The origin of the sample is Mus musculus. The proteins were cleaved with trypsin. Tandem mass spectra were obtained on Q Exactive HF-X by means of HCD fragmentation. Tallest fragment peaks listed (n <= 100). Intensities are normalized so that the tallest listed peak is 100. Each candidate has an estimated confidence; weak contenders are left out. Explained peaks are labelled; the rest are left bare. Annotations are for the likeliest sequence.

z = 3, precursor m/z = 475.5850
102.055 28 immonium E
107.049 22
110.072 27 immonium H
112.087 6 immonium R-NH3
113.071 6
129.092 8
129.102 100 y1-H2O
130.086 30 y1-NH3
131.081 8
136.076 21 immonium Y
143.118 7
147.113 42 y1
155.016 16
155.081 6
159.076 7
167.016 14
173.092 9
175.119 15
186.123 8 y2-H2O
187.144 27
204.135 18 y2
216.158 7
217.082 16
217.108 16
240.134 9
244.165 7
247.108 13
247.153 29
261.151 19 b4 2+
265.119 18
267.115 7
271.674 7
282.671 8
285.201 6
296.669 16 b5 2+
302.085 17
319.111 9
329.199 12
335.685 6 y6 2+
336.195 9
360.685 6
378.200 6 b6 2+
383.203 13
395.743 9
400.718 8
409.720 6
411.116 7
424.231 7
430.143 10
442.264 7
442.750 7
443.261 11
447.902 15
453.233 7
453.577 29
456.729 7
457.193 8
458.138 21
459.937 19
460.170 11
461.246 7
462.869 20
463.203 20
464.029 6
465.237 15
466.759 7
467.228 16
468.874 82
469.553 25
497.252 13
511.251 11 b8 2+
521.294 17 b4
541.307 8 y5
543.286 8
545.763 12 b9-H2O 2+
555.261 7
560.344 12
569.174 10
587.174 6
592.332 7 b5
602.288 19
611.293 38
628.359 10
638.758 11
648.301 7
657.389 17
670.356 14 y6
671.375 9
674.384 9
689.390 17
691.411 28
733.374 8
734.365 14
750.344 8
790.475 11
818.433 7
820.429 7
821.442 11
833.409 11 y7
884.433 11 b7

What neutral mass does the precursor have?
1423.733 Da, found by subtracting 1.00728 from the m/z and multiplying the difference by 3.

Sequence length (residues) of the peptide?
Peptide length = 12 residues.

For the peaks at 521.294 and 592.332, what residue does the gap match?
A residue mass of 71.037, that of alanine (A), matches the observed gap of 71.038.

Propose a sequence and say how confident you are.
LRNHAYEHSLGK
Estimated probability: 99%

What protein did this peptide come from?
Perilipin-3 (Plin3, Q9DBG5), residues 250 to 261.